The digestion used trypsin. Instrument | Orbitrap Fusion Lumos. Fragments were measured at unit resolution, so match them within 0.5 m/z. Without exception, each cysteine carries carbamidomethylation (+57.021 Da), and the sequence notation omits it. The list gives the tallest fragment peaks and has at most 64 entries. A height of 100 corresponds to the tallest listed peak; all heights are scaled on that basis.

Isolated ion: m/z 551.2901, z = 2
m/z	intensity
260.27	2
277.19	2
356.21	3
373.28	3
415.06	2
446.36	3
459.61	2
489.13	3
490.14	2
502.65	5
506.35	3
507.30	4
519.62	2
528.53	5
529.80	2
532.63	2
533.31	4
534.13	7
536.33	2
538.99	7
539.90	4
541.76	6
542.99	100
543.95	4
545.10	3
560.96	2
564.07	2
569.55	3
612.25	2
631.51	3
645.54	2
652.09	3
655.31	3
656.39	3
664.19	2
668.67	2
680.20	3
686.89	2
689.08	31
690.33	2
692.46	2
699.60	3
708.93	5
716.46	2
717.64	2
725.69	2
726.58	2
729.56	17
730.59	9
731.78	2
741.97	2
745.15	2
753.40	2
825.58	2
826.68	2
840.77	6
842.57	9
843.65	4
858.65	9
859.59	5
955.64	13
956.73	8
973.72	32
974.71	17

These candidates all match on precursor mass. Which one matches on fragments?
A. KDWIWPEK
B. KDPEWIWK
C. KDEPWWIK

Candidate C, KDEPWWIK. Matched fragment ions of the b and y series: 7 for A, 5 for B and 9 for C.

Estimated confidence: secure
Interpreted peaks:
260.27 y_2
356.21 b_3-NH3
373.28 b_3
446.36 y_3
656.39 b_5
729.56 y_5
730.59 y_5+i
825.58 b_6-NH3
842.57 b_6
843.65 b_6+i
858.65 y_6
859.59 y_6+i
955.64 b_7
956.73 b_7+i
973.72 y_7
974.71 y_7+i